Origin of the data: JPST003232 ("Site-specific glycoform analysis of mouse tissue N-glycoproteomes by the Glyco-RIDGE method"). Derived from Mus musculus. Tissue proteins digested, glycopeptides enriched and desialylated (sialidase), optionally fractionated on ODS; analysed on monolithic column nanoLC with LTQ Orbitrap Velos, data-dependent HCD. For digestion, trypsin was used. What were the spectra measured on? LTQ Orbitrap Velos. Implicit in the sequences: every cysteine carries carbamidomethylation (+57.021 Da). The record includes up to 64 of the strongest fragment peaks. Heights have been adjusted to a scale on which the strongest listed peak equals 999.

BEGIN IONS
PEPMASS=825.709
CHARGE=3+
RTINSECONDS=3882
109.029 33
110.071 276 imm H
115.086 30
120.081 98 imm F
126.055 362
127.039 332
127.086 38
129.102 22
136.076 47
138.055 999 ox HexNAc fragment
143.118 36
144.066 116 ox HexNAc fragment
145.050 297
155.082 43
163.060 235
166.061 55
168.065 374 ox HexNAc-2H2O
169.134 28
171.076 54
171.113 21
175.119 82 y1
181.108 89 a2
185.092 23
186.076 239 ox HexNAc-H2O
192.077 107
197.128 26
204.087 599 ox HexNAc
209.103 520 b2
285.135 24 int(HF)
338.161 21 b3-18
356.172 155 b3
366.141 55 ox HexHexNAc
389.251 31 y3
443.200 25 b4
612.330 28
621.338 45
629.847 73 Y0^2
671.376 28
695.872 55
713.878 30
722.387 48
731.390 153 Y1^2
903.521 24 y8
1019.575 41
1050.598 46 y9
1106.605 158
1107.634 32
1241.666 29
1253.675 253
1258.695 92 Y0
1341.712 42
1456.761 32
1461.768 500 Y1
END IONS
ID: AHFSSLN(+1216.42)LTIR
Probability: 90%
Formula: C102H167N19O51
Calculated monoisotopic mass: 2474.1058 Da
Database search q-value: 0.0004
Source protein: Integrin alpha-1 (Itga1, Q3V3R4)
Protein's organism: Mus musculus
Order taken from the database: A1-H2, S5-L8, T9-I10